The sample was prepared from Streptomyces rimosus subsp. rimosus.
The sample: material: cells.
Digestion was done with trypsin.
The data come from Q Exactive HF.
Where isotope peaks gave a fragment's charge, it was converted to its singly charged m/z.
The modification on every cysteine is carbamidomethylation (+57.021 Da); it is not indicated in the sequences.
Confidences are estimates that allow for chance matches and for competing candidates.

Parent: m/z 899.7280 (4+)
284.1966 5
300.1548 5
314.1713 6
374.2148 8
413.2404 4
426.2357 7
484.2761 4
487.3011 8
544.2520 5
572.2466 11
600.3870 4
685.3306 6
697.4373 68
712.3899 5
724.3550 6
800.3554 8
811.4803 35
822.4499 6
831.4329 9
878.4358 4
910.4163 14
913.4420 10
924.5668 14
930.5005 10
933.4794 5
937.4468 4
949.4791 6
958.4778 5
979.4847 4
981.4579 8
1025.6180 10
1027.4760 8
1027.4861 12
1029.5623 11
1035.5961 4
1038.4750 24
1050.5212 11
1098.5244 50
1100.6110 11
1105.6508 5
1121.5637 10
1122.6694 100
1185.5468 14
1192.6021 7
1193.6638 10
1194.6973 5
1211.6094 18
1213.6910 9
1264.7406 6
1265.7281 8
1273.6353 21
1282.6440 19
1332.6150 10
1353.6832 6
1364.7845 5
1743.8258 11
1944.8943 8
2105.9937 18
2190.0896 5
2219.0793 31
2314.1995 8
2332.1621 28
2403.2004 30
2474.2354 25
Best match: YGDHVLDLNALAATSGSPHADLLAAPTLNPLLAAGR, probability 99%
Modifications: none | Intensity explained: 64% | Source protein: fumarylacetoacetase (SRIMR7_22005, A0ABY3Z4S6) | Species: Streptomyces rimosus | Neutral mass: 3594.883 Da | Residues whose order the peaks leave open: Y1-V5, T14-D21, A33-R36
Interpreted peaks:
284.1966 5 unknown
300.1548 5 int ADL
314.1713 6 unknown
374.2148 8 y4
413.2404 4 int ADLL
426.2357 7 int PTLN
484.2761 4 unknown
487.3011 8 y5
544.2520 5 a5
572.2466 11 b5
600.3870 4 y6
685.3306 6 b6
697.4373 68 y7
712.3899 5 unknown
724.3550 6 unknown
800.3554 8 b7
811.4803 35 y8
822.4499 6 unknown
831.4329 9 unknown
878.4358 4 unknown
910.4163 14 unknown
913.4420 10 b8
924.5668 14 y9
930.5005 10 unknown
933.4794 5 unknown
937.4468 4 unknown
949.4791 6 unknown
958.4778 5 unknown
979.4847 4 unknown
981.4579 8 unknown
1025.6180 10 y10
1027.4760 8 unknown
1027.4861 12 b9
1029.5623 11 unknown
1035.5961 4 unknown
1038.4750 24 unknown
1050.5212 11 unknown
1098.5244 50 b10
1100.6110 11 unknown
1105.6508 5 unknown
1121.5637 10 unknown
1122.6694 100 y11
1185.5468 14 unknown
1192.6021 7 unknown
1193.6638 10 unknown
1194.6973 5 unknown
1211.6094 18 b11
1213.6910 9 unknown
1264.7406 6 y13
1265.7281 8 unknown
1273.6353 21 unknown
1282.6440 19 b12
1332.6150 10 unknown
1353.6832 6 b13
1364.7845 5 unknown
1743.8258 11 unknown
1944.8943 8 unknown
2105.9937 18 b21
2190.0896 5 unknown
2219.0793 31 b22
2314.1995 8 unknown
2332.1621 28 b23
2403.2004 30 b24
2474.2354 25 b25